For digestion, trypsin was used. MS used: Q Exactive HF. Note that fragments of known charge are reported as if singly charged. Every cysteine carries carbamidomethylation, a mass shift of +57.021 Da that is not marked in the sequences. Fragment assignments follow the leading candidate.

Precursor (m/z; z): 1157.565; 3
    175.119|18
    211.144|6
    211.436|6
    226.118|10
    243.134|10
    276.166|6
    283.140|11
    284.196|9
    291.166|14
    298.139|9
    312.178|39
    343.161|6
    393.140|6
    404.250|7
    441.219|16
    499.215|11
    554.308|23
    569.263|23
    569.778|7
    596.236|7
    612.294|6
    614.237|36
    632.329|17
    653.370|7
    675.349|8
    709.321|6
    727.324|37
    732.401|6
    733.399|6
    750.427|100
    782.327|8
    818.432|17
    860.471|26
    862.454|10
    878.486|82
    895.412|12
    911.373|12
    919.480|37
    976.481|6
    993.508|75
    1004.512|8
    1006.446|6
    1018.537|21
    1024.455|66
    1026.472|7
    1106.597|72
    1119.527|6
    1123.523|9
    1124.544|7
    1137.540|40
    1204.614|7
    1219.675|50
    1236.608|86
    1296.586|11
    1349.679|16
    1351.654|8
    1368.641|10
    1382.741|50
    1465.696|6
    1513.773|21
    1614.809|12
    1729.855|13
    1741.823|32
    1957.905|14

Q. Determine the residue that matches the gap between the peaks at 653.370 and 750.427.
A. gap=97.057; residue=proline (P); residue mass=97.053

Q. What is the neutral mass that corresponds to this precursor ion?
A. Evaluating 3 × (m/z − 1.00728) gives 3469.673 Da.

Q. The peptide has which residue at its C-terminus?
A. That is arginine (R).

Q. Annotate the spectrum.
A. {"y1": 175.119, "y2": 312.178, "y3": 441.219, "y4": 554.308, "y5": 653.370, "y6": 750.427, "y7": 878.486, "y8": 993.508, "y9": 1106.597, "y10": 1219.675, "y11": 1382.741, "y12": 1513.773, "y13": 1614.809, "y14": 1729.855, "b2": 211.144, "b6": 612.294, "b7": 727.324, "b9": 895.412, "b10": 1024.455, "b11": 1137.540, "b12": 1236.608, "b13": 1349.679, "b16": 1741.823, "b18": 1957.905, "y6-NH3": 733.399, "y7-H2O": 860.471, "y8-NH3": 976.481, "b7-H2O": 709.321, "b10-H2O": 1006.446, "b11-H2O": 1119.527, "QP internal": 226.118, "EL internal": 243.134, "PGQ internal": 283.140, "PAE internal": 298.139, "LDN internal": 343.161, "DNY internal": 393.140, "PGQTD internal": 499.215, "PGQTDD internal": 614.237}

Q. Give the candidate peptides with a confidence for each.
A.
#1 IPGQTDDPAELVLDNYDTMYLLDQPVLEHR, probability 90%
#2 PIGQTDDPAELVLDNYDTMYLLDQPVLEHR, probability 5%
These differ by one swap of neighbours.

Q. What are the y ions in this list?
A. y1, y2, y3, y4, y5, y6, y7, y8, y9, y10, y11, y12, y13 and y14.

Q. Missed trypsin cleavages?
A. The peptide contains none.

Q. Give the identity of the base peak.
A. The peak at m/z 750.427 is the ion y6, which here means the last 6 residues (PVLEHR), charge 1+.